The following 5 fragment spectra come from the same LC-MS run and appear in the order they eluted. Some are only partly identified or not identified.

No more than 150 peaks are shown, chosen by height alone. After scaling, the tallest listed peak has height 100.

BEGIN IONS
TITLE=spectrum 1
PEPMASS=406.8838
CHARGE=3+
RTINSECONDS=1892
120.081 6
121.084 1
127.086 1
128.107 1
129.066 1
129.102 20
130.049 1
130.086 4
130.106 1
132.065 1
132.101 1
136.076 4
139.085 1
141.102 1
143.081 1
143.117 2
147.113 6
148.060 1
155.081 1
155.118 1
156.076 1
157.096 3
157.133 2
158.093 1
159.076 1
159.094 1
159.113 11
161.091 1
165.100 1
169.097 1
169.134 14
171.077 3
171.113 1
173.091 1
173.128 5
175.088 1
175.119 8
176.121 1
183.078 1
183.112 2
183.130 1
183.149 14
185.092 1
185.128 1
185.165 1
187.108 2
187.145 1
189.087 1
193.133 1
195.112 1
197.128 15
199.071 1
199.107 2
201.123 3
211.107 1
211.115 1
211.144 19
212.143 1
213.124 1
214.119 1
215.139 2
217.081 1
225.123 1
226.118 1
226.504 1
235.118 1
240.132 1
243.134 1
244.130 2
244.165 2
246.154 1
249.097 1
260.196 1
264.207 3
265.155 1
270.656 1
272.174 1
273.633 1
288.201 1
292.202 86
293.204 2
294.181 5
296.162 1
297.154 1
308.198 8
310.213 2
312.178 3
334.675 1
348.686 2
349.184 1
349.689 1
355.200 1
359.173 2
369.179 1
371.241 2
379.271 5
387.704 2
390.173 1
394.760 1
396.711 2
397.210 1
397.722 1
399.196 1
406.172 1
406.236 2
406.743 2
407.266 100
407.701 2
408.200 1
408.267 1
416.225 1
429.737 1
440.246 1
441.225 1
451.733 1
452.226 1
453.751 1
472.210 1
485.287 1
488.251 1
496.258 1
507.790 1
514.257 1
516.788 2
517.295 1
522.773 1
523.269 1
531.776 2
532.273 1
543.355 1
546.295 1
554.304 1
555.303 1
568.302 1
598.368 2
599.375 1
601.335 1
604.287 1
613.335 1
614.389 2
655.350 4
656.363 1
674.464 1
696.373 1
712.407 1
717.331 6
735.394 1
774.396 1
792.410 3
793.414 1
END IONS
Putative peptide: [+43.0058]-IAAQHTLEHR [75%]
Neutral mass: 1217.630 Da
What each peak is:
* 175.119 = y1
* 312.178 = y2
* 441.225 = y3
* 554.304 = y4
* 655.350 = y5
* 792.410 = y6
* 396.711 = y6++
* 496.258 = y8++
* 531.776 = y9++
* 157.096 = b1
* 158.093 = y1-NH3
* 774.396 = y6-H2O
* 387.704 = y6-H2O++
* 451.733 = y7-H2O++
* 452.226 = y7-NH3++
* 523.269 = y9-NH3++
* 514.257 = b9-NH3++
* 129.102 = a1
* 130.106 = a1 iso1
* 176.121 = y1 iso1
* 397.210 = y6++ iso1
* 532.273 = y9++ iso1
* 793.414 = y6 iso1

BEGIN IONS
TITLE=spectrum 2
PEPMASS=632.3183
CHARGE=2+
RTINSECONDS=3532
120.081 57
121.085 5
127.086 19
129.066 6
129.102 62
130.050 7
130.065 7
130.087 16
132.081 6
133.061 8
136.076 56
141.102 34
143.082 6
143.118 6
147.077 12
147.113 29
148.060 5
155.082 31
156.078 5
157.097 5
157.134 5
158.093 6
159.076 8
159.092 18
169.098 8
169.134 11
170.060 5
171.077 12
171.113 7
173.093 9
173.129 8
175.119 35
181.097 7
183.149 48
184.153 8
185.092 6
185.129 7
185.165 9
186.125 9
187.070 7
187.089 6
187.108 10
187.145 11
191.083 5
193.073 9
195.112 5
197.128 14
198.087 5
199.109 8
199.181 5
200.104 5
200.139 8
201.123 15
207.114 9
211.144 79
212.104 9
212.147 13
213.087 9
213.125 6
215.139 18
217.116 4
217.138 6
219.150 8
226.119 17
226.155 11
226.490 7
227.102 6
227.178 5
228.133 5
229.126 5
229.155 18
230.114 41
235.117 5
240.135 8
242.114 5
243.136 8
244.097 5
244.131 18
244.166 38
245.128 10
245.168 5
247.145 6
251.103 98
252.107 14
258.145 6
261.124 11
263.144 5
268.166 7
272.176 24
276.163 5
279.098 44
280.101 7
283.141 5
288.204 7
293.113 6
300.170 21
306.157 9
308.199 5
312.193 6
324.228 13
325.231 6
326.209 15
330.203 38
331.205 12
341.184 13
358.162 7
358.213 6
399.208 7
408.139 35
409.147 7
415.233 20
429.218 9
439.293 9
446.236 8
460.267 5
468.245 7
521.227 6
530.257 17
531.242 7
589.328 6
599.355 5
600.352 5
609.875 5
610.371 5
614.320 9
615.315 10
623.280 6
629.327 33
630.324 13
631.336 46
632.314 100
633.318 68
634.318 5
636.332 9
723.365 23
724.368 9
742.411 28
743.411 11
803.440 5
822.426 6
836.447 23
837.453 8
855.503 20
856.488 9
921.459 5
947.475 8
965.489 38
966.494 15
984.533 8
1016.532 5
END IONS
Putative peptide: DYELLVDGNPK selected as M+1 [99%]
Cleavages seen: 9 of 10
Neutral mass: 1262.622 Da (M+1 peak)
Order not fixed by the main ion series: D1-Y2
What each peak is:
* 147.113 = y1
* 244.166 = y2
* 358.213 = y3
* 415.233 = y4
* 530.257 = y5
* 629.327 = y6
* 742.411 = y7
* 855.503 = y8
* 984.533 = y9
* 279.098 = b2
* 408.139 = b3
* 521.227 = b4
* 129.102 = y1-H2O
* 130.087 = y1-NH3
* 226.155 = y2-H2O
* 341.184 = y3-NH3
* 306.157 = y6-H2O++
* 251.103 = a2
* 136.076 = immonium Y
* 245.168 = y2 iso1
* 252.107 = a2 iso1
* 280.101 = b2 iso1
* 409.147 = b3 iso1
* 630.324 = y6 iso1
* 743.411 = y7 iso1

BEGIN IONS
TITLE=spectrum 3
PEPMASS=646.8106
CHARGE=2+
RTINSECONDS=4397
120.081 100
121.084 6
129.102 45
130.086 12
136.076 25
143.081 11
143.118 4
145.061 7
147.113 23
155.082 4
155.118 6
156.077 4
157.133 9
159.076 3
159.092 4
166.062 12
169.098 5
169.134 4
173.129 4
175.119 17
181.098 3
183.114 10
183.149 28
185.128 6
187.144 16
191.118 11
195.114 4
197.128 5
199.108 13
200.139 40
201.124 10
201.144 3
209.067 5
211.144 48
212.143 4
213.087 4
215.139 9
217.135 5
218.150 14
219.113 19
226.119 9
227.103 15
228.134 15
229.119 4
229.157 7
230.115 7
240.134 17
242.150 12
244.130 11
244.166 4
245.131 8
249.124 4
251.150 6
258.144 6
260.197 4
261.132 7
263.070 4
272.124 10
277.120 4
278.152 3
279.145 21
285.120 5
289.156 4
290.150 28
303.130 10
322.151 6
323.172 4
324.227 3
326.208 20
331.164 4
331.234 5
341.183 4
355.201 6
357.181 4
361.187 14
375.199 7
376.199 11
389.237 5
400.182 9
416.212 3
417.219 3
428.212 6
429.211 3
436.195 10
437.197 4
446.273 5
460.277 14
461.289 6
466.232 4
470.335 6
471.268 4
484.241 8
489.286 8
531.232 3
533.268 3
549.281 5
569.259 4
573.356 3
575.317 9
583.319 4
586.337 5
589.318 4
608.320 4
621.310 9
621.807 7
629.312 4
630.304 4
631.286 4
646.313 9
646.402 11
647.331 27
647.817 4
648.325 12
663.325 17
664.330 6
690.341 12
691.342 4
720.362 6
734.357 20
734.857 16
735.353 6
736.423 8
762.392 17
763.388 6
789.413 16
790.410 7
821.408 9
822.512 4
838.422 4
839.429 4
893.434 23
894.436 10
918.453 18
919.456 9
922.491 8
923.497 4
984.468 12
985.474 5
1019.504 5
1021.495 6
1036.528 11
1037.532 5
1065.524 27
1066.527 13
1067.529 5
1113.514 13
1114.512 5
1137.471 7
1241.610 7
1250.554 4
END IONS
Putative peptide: [+43.0058]-DLQMVNITC[+57.0215]R [35%]
Neutral mass: 1291.607 Da
What each peak is:
* 175.119 = y1
* 436.195 = y3
* 549.281 = y4
* 663.325 = y5
* 762.392 = y6
* 893.434 = y7
* 1021.495 = y8
* 272.124 = b2
* 400.182 = b3
* 244.130 = a2
* 437.197 = y3 iso1
* 664.330 = y5 iso1
* 894.436 = y7 iso1

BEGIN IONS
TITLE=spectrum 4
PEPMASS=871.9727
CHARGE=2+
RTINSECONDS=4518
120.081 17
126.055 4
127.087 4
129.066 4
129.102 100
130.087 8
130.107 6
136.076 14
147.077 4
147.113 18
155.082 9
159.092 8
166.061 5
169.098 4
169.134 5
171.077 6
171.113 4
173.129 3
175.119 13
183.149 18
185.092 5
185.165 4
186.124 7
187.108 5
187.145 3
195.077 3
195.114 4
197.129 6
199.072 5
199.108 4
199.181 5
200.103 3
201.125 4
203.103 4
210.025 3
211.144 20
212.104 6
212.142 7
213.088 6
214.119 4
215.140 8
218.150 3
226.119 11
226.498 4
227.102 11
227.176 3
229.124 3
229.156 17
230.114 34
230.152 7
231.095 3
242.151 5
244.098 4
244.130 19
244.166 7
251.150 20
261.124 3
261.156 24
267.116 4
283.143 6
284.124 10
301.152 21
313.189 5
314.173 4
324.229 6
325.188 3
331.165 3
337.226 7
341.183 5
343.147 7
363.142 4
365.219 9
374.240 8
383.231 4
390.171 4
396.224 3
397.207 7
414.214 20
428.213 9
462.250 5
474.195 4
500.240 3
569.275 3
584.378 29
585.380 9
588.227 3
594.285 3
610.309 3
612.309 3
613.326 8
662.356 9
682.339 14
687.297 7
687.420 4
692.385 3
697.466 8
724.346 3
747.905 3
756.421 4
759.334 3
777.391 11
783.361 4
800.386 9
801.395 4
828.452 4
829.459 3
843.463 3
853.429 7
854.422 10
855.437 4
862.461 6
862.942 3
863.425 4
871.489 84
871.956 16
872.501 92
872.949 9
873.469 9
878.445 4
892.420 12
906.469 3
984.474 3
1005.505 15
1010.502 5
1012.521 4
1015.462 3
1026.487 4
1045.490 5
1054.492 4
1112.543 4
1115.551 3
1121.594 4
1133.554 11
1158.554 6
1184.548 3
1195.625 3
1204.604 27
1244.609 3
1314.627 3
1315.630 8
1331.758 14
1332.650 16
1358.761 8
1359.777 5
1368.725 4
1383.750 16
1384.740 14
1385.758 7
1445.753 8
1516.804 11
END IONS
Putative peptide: ETKPMNMNVLPLINK selected as M+1 [99%]
Cleavages seen: 7 of 14
Neutral mass: 1741.931 Da (M+1 peak)
Order not fixed by the main ion series: E1-T2, P4-V9, P11-L12
What each peak is:
* 147.113 = y1
* 261.156 = y2
* 374.240 = y3
* 584.378 = y5
* 697.466 = y6
* 1383.750 = y12
* 692.385 = y12++
* 756.421 = y13++
* 231.095 = b2
* 1045.490 = b9
* 1158.554 = b10
* 1368.725 = b12
* 129.102 = y1-H2O
* 130.087 = y1-NH3
* 244.130 = y2-NH3
* 747.905 = y13-NH3++
* 213.088 = b2-H2O
* 341.183 = b3-H2O
* 569.275 = b5-H2O
* 203.103 = a2
* 862.461 = precursor-H2O++
* 862.942 = precursor-NH3++
* 130.107 = y1-H2O iso1
* 585.380 = y5 iso1

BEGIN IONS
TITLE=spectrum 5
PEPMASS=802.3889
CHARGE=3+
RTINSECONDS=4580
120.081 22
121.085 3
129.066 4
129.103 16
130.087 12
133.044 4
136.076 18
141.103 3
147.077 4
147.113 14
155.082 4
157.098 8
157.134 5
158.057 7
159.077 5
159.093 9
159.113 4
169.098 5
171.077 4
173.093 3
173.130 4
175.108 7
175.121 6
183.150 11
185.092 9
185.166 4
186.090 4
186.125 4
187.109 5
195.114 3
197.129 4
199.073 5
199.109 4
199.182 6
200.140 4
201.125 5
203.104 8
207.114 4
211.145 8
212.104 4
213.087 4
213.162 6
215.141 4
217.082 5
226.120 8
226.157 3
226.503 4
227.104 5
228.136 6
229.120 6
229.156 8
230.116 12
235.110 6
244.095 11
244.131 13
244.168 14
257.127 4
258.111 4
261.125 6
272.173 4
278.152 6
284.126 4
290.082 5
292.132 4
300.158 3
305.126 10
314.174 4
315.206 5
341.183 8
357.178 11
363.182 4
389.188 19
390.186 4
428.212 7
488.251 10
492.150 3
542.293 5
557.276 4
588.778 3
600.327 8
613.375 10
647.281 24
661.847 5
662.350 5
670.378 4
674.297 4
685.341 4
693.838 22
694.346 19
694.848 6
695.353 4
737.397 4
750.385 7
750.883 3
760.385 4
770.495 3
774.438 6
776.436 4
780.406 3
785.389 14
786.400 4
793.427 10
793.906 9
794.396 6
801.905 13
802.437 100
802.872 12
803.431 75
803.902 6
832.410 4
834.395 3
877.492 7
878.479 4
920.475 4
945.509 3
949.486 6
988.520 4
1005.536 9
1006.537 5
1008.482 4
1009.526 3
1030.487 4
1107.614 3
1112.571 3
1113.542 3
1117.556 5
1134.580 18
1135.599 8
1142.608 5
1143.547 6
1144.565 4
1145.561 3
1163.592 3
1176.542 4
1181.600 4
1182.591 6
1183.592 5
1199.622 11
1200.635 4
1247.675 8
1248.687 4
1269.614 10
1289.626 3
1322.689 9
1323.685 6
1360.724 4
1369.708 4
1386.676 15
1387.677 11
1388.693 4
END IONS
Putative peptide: TTSDC[+57.0215]EVIIPLYM[+15.9949]EHGIDAPK [85%]
Cleavages seen: 9 of 20
Neutral mass: 2404.145 Da
Order not fixed by the main ion series: S3-I8, Y12-E14, H15-D18
What each peak is:
* 147.113 = y1
* 244.168 = y2
* 315.206 = y3
* 737.397 = y7
* 1176.542 = y10
* 588.778 = y10++
* 1289.626 = y11
* 1386.676 = y12
* 693.838 = y12++
* 750.385 = y13++
* 203.104 = b2
* 129.103 = y1-H2O
* 130.087 = y1-NH3
* 226.157 = y2-H2O
* 1322.689 = y12-CH4SO
* 661.847 = y12-CH4SO++
* 685.341 = y12-NH3++
* 1143.547 = y20-H2O++
* 185.092 = b2-H2O
* 175.108 = a2
* 133.044 = immonium C(cam)
* 136.076 = immonium Y
* 662.350 = y12-CH4SO++ iso1
* 694.346 = y12++ iso1
* 694.848 = y12++ iso2
* 695.353 = y12++ iso3
* 750.883 = y13++ iso1
* 1323.685 = y12-CH4SO iso1
* 1387.677 = y12 iso1

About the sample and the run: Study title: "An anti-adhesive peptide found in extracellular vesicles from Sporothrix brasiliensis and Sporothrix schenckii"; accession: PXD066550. Source species: Sporothrix sp. EVs lyophilized, bead-lysed in 8 M urea, reduced (DTT), alkylated (iodoacetamide), trypsin-digested, stage-tip desalted; nanoLC C18 90-min gradient on Orbitrap Exploris 480, DDA with HCD. Digestion: trypsin. MS2 spectra: HCD, acquired on Orbitrap Exploris 480.